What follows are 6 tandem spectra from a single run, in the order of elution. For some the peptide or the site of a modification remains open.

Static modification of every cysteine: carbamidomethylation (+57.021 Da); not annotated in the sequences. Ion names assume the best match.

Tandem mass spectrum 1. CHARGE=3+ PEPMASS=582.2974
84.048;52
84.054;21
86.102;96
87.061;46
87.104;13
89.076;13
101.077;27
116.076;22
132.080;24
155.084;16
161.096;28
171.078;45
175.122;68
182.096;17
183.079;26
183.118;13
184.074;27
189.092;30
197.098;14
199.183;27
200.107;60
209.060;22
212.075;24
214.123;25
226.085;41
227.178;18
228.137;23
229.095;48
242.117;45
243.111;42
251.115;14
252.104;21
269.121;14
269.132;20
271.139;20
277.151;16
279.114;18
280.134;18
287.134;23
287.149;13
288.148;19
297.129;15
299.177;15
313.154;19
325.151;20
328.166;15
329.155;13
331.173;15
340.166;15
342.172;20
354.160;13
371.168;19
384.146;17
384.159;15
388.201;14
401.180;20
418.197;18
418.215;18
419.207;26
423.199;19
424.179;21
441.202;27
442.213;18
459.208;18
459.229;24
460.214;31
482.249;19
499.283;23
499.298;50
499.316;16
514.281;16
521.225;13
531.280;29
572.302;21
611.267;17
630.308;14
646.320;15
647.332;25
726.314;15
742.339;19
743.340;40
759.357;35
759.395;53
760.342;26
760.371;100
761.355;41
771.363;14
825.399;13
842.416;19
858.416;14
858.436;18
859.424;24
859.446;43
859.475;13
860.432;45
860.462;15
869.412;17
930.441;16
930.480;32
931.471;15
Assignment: not identified

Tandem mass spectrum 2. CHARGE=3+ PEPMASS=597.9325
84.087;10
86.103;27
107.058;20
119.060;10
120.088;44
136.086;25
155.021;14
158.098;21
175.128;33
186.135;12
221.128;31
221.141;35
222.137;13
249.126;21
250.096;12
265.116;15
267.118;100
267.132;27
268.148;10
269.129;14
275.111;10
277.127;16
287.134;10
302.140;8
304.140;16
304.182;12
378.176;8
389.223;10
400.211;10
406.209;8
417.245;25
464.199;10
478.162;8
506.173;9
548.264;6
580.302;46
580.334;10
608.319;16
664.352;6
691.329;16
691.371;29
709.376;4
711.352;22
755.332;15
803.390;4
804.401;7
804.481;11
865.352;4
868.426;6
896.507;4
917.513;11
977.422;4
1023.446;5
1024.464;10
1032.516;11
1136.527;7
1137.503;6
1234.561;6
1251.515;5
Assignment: none found

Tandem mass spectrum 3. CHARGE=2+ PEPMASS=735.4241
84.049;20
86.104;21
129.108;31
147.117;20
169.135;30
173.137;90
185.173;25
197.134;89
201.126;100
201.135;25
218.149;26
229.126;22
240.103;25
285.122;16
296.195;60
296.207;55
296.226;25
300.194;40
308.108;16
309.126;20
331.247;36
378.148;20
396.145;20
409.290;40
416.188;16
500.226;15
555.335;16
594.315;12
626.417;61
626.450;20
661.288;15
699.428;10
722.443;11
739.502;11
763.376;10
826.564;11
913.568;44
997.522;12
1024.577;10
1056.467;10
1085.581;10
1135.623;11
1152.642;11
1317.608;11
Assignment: unidentified

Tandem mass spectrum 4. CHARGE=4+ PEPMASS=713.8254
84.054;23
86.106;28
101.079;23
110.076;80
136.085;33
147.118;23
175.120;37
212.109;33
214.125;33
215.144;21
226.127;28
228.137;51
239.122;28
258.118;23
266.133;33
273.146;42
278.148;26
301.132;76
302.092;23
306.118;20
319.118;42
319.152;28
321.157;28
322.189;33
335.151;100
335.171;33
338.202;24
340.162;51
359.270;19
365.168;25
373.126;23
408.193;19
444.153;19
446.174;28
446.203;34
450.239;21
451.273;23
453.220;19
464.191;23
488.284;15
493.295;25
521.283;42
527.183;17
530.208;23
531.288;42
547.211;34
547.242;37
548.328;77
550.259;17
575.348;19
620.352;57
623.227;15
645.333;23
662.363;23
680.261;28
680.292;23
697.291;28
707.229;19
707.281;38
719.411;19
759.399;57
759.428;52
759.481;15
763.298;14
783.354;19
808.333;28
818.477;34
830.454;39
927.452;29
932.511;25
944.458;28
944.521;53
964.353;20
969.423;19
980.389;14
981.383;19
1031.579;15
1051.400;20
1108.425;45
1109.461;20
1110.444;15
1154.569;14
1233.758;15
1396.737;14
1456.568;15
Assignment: unassigned

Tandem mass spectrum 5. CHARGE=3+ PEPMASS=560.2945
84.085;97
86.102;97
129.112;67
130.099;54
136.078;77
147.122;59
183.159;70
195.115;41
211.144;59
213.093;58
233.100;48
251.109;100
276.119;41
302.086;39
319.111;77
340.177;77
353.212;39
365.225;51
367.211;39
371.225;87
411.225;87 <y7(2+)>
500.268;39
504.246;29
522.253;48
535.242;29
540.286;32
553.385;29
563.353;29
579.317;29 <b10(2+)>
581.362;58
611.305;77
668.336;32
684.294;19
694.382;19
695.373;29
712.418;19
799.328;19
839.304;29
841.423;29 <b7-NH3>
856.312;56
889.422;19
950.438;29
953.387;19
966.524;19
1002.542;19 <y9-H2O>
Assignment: ECLKKAQALDFVEK (prob. 0.60) or AFLPYSKFLKWDY with an M+1 precursor (prob. 0.05)

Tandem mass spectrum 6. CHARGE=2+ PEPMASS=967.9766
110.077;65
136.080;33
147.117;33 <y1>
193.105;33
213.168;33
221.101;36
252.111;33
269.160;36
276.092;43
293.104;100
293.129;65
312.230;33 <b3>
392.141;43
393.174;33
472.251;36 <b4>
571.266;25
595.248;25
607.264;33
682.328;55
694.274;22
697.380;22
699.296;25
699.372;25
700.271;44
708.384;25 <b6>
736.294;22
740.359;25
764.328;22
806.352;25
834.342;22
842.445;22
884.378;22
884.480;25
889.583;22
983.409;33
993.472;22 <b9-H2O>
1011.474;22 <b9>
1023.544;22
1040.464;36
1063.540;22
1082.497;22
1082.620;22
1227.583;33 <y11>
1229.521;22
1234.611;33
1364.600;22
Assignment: VLVCVHTSDTIGYETLK (prob. 0.80)

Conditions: Sample conditions: organism: Helicobacter pylori. Digested with trypsin.